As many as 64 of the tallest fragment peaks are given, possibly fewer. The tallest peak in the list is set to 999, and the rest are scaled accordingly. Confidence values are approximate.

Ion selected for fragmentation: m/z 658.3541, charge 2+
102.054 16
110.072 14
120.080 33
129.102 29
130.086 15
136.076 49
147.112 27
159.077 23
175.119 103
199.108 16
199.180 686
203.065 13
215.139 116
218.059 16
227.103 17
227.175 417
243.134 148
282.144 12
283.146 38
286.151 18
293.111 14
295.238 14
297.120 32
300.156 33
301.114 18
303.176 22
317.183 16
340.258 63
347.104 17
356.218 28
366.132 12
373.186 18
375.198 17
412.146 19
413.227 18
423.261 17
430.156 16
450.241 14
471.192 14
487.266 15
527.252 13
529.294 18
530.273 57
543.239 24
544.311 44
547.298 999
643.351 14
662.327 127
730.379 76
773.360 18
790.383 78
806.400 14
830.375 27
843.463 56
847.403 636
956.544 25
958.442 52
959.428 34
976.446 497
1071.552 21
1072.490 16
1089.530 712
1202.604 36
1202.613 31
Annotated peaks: 175.119 [y1], 303.176 [y2], 450.241 [y3], 547.298 [y4], 662.327 [y5], 790.383 [y6], 847.403 [y7], 976.446 [y8], 1089.530 [y9], 1202.613 [y10], 227.175 [b2], 340.258 [b3], 286.151 [y2-17], 530.273 [y4-17], 773.360 [y6-17], 830.375 [y7-17], 958.442 [y8-18], 959.428 [y8-17], 199.180 [a2], 215.139 [int. LE-28], 243.134 [int. LE], 282.144 [int. LEG-18], 300.156 [int. LEG], 301.114 [int. GQD], 356.218 [int. ILE], 373.186 [int. PFQ], 430.156 [int. EGQD], 102.054 [imm. E], 120.080 [imm. F]
Proposed sequence: LILEGQDPFQR
Certainty: confident, 99%
PTMs: none
Formula: C59H94N16O18
Calculated monoisotopic mass: 1314.6932 Da
Cleavages seen: 10 of 10
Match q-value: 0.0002
Measured neutral mass: 1314.694 Da
Order taken from the database: none

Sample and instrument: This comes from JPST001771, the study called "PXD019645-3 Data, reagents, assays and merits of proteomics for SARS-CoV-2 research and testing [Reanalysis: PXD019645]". Conditions of this sample: material: cells. The proteins were cleaved with trypsin. The mass spectrometer was Orbitrap Fusion Lumos.